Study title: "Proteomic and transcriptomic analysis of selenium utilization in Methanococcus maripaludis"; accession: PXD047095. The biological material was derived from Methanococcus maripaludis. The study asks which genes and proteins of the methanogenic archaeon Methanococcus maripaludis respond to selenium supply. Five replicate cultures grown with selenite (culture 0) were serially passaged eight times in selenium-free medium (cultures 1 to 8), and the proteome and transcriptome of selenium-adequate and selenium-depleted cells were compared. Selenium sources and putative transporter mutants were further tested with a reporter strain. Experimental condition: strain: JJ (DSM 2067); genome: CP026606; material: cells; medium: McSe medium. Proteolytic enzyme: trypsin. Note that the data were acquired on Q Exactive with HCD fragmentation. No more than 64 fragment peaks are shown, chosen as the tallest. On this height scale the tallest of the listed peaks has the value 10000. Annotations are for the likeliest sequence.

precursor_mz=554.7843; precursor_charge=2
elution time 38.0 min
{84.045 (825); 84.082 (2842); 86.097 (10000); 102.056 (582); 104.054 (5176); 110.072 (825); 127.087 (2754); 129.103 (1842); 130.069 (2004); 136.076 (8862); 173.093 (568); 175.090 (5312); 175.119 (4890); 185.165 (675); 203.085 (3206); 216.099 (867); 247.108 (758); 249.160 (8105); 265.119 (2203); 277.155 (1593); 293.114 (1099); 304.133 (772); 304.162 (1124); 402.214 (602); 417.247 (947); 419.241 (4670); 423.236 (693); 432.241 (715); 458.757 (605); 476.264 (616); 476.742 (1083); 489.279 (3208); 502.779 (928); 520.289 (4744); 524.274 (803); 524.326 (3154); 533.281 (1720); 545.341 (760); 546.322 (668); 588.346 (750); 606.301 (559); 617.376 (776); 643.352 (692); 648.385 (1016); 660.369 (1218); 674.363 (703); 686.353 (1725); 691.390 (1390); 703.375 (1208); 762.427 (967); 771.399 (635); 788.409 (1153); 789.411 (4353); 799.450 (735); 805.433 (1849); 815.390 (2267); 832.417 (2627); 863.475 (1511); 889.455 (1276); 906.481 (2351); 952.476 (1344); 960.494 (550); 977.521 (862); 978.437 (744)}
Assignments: a2 175.090 | immonium M 104.054 | y1 175.119 | y4 520.289 | y3 419.241 | b2 203.085 | y7 906.481 | y6 805.433 | y5 691.390 | y7-NH3 889.455 | y6-NH3 788.409 | y8 977.521 | b3 304.133 | y5-NH3 674.363 | y3-NH3 402.214 | y8-NH3 960.494
Best candidate: MATNK[Carbamyl]TPFR (90%)
Formula: C47H77N15O14S
Calculated mass: 1107.5495 Da
Bonds covered: 7 of 8
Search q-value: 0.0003
Measured neutral mass: 1107.554 Da
Residues the ladder does not order: P7-F8